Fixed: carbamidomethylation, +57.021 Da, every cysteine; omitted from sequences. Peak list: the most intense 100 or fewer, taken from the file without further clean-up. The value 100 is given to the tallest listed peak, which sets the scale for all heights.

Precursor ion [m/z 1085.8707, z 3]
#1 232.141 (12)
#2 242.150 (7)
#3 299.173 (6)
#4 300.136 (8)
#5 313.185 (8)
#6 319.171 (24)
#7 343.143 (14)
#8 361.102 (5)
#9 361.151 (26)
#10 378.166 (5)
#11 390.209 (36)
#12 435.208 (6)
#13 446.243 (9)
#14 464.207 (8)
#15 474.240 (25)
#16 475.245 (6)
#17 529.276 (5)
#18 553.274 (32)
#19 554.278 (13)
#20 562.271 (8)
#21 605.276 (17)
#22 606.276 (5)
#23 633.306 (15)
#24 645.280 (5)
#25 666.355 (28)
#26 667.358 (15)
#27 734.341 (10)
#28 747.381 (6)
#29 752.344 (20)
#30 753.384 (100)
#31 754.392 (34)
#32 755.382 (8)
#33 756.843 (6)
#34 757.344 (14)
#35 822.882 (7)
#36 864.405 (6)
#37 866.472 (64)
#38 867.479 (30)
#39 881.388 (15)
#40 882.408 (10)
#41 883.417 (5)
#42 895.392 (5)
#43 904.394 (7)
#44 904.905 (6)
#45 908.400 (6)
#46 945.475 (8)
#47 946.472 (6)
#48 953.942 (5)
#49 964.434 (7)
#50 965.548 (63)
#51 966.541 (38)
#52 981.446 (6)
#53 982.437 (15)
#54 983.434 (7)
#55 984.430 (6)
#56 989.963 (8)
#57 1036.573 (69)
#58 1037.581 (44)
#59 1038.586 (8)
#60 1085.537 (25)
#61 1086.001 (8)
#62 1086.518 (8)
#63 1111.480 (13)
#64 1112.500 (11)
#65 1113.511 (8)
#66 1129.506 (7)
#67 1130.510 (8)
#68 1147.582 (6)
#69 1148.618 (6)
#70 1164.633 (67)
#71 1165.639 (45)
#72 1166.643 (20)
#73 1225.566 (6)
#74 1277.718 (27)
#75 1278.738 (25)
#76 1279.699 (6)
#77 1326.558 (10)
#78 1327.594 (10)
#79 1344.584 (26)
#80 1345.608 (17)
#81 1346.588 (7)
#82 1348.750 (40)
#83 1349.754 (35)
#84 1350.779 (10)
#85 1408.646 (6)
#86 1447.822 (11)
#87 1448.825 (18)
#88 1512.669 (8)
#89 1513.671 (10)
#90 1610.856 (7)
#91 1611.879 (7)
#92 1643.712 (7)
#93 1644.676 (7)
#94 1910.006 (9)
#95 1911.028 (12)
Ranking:
1. MTQIMFEAFNTP[Oxidation]AM[Oxidation]YVAIQAVLSLYASGR (fair)
2. MTQIM[Oxidation]FEAFNTPAM[Oxidation]YVAIQAVLSLYASGR (speculative)
Positional isomers that this scan does not fully resolve.
Precursor neutral mass: 3254.590 Da
Interpreted peaks (top candidate): y2 at 232.14, internal-QI at 242.15, internal-QAV at 299.17, internal-AIQ at 313.19, y3 at 319.17, b3-18 at 343.14, b3 at 361.15, y4 at 390.21, a4 at 446.24, b4 at 474.24, b4 M+1 at 475.25, y5 at 553.27, y5 M+1 at 554.28, b5 at 605.28, b5 M+1 at 606.28, y6 at 666.36, y6 M+1 at 667.36, b6-18 at 734.34, b6 at 752.34, y7 at 753.38, y7 M+1 at 754.39, y8 at 866.47, y8 M+1 at 867.48, b7 at 881.39, y9 at 965.55, y10 at 1036.57, y10 M+1 at 1037.58, y10 M+2 at 1038.59, y11 at 1164.63, y11 M+1 at 1165.64, y11 M+2 at 1166.64, y12 at 1277.72, y13 at 1348.75, y13 M+1 at 1349.75, y14 at 1447.82, y14 M+1 at 1448.83

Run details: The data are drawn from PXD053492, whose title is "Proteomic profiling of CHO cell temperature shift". The sample derives from Cricetulus griseus. Sample details: strain: CHO-K1 (monoclonal antibody producing); material: cells; medium: SFM-II; treatment: temperature shift to 31 °C. The protease here was trypsin. The instrument in this experiment was Orbitrap Eclipse; ions were fragmented by HCD.